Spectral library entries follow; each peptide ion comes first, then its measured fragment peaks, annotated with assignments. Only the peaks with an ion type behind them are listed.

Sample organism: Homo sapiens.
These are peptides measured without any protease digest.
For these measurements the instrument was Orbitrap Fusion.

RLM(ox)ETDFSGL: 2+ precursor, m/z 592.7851
86.094 15 immonium L/I
120.080 17 immonium F
132.102 20 y1
145.061 3 int(SG)
171.113 2 y2-18
189.123 29 y2
270.193 2 b2
276.155 13 y3
417.228 4 b3
423.225 2 y4
455.211 3 b7^2
546.271 4 b4
560.786 2 precursor-64^2
647.321 5 b5
698.347 36 b6-64
744.338 2 b6-18
762.345 46 b6
845.415 6 b7-64
909.413 41 b7
932.448 9 b8-64
968.454 4 a8
978.433 16 b8-18
989.470 7 b9-64
996.445 77 b8
1035.455 23 b9-18
1053.467 60 b9
1184.566 100 precursor
Match confidence: 0.99

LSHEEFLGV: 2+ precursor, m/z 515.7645
84.044 3 immonium E-18
86.096 45 immonium L/I
102.055 3 immonium E
110.071 12 immonium H
118.086 18 y1
120.081 11 immonium F
143.118 5 int(LG-28)
157.097 3 y2-18
171.113 3 int(LG)
173.128 3 a2
175.108 34 y2
201.124 2 b2
225.099 3 int(SH)
267.109 4 int(HE)
288.193 3 y3
320.172 3 b3-18
338.182 4 b3
354.141 4 int(SHE)
378.141 3 int(HEE-18)
396.151 2 int(HEE)
439.229 2 a4
449.213 1 b4-18
467.225 5 b4
483.184 4 int(SHEE)
543.220 2 int(HEEF)
568.273 1 a5
596.268 12 b5
715.341 7 a6
725.325 3 b6-18
743.336 31 b6
828.422 5 a7
838.409 2 b7-18
856.419 57 b7
895.438 2 b8-18
913.441 34 b8
1030.520 100 precursor
Match confidence: 0.99